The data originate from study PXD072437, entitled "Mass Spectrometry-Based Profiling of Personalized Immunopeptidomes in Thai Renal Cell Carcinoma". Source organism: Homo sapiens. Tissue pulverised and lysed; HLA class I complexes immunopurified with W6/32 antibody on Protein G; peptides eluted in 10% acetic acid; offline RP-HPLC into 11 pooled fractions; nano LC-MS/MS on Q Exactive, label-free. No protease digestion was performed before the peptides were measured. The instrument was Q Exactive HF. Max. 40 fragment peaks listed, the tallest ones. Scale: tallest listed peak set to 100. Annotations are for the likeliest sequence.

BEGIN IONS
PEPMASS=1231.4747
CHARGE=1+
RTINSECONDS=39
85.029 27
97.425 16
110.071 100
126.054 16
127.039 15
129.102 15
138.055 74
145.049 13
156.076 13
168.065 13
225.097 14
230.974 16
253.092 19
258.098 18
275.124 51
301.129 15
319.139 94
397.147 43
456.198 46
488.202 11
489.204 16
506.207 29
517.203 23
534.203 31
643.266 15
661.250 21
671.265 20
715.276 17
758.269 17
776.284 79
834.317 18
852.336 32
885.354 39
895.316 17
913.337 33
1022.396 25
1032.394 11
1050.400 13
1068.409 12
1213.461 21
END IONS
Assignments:
- y2 +HY, 319.139
- y3 +H, 456.198
- y6 +GSD, 715.276
- y7 +H, 852.336
- y9 +TD, 1068.409
- b4, 517.203
- b6 +GS, 661.250
- b7 +D, 776.284
- b8 +H, 913.337
- b9 +H, 1050.400
- y2-18, 301.129
- y7-18, 834.317
- b7-18, 758.269
- b9-18, 1032.394
- a4, 489.204
- parent-18, 1213.461
- int. DH-28, 225.097
- int. DH, 253.092
- int. HH, 275.124
- int. DHGS, 397.147
- immonium H, 110.071
Proposed sequence: YTDHGSDHHY
Conf.: confident, 99%
Close rivals: -
Modified residues: none; Elemental formula: C53H66N16O19; Monoisotopic mass: 1230.4690 Da; Precursor mass error: -1.3 ppm; Share of listed intensity explained: 62%; Bond coverage: 7 of 9; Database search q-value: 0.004; Observed mass: 1230.467 Da; Order taken from the database: T2-D3, G5-S6